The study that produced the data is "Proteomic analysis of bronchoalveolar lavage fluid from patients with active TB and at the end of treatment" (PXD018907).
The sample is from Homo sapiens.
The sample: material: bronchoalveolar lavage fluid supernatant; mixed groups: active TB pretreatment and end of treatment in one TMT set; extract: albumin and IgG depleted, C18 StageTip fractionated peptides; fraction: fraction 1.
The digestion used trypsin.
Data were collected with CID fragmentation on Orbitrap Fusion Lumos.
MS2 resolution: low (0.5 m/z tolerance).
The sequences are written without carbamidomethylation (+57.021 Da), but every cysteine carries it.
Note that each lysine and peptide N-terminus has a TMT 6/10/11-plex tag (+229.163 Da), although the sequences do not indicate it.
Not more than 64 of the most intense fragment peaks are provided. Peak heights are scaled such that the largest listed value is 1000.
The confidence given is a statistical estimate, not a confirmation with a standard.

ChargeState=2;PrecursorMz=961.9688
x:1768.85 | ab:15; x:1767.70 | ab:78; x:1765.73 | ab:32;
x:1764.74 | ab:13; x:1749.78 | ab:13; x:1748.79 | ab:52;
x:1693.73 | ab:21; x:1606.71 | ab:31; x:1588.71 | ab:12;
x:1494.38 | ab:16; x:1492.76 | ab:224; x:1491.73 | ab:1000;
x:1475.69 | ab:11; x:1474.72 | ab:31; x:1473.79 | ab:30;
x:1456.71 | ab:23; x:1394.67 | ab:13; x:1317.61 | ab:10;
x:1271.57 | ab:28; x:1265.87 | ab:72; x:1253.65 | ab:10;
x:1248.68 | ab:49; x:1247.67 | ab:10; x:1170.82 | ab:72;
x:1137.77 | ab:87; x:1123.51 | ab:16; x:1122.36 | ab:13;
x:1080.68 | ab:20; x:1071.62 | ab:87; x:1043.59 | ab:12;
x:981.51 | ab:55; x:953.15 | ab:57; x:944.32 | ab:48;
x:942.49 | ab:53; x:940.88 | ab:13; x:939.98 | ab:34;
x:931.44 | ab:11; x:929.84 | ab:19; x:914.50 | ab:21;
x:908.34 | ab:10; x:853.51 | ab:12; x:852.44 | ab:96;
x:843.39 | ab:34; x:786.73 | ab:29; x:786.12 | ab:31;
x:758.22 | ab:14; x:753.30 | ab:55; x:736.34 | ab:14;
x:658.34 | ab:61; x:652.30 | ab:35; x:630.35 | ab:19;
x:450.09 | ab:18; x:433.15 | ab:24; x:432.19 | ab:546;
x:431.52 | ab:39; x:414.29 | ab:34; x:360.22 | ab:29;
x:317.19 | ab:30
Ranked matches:
  SDPEQGVEVTGQYER - 0.99
Mods: only the fixed ones; Mass error: +0.5 ppm; Explained intensity: 80%; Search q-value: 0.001; Protein match: Inter-alpha-trypsin inhibitor heavy chain H4 (ITIH4, Q14624); Protein positions: 761-775; Taxon: Homo sapiens; Precursor neutral mass: 1921.923 Da; Specificity: one end was not made by the enzyme; Residues whose order the peaks leave open: P3-E4, G11-Q12, Y13-E14
Marked peaks:
x:1768.85 | ab:15 | id:none; x:1767.70 | ab:78 | id:none; x:1765.73 | ab:32 | id:none;
x:1764.74 | ab:13 | id:none; x:1749.78 | ab:13 | id:b14 isotope; x:1748.79 | ab:52 | id:b14;
x:1693.73 | ab:21 | id:none; x:1606.71 | ab:31 | id:y14; x:1588.71 | ab:12 | id:y14-H2O;
x:1494.38 | ab:16 | id:none; x:1492.76 | ab:224 | id:y13 isotope; x:1491.73 | ab:1000 | id:y13;
x:1475.69 | ab:11 | id:y13-NH3 isotope; x:1474.72 | ab:31 | id:y13-NH3; x:1473.79 | ab:30 | id:y13-H2O;
x:1456.71 | ab:23 | id:b12; x:1394.67 | ab:13 | id:none; x:1317.61 | ab:10 | id:none;
x:1271.57 | ab:28 | id:b10; x:1265.87 | ab:72 | id:none; x:1253.65 | ab:10 | id:b10-H2O;
x:1248.68 | ab:49 | id:y11-NH3; x:1247.67 | ab:10 | id:none; x:1170.82 | ab:72 | id:none;
x:1137.77 | ab:87 | id:y10; x:1123.51 | ab:16 | id:none; x:1122.36 | ab:13 | id:none;
x:1080.68 | ab:20 | id:y9; x:1071.62 | ab:87 | id:b8; x:1043.59 | ab:12 | id:none;
x:981.51 | ab:55 | id:y8; x:953.15 | ab:57 | id:p-H2O(2+); x:944.32 | ab:48 | id:none;
x:942.49 | ab:53 | id:b7; x:940.88 | ab:13 | id:none; x:939.98 | ab:34 | id:none;
x:931.44 | ab:11 | id:none; x:929.84 | ab:19 | id:none; x:914.50 | ab:21 | id:a7;
x:908.34 | ab:10 | id:none; x:853.51 | ab:12 | id:y7 isotope; x:852.44 | ab:96 | id:y7;
x:843.39 | ab:34 | id:b6; x:786.73 | ab:29 | id:none; x:786.12 | ab:31 | id:none;
x:758.22 | ab:14 | id:none; x:753.30 | ab:55 | id:y6; x:736.34 | ab:14 | id:none;
x:658.34 | ab:61 | id:b4; x:652.30 | ab:35 | id:y5; x:630.35 | ab:19 | id:none;
x:450.09 | ab:18 | id:none; x:433.15 | ab:24 | id:b2 isotope; x:432.19 | ab:546 | id:b2;
x:431.52 | ab:39 | id:none; x:414.29 | ab:34 | id:b2-H2O; x:360.22 | ab:29 | id:none;
x:317.19 | ab:30 | id:b1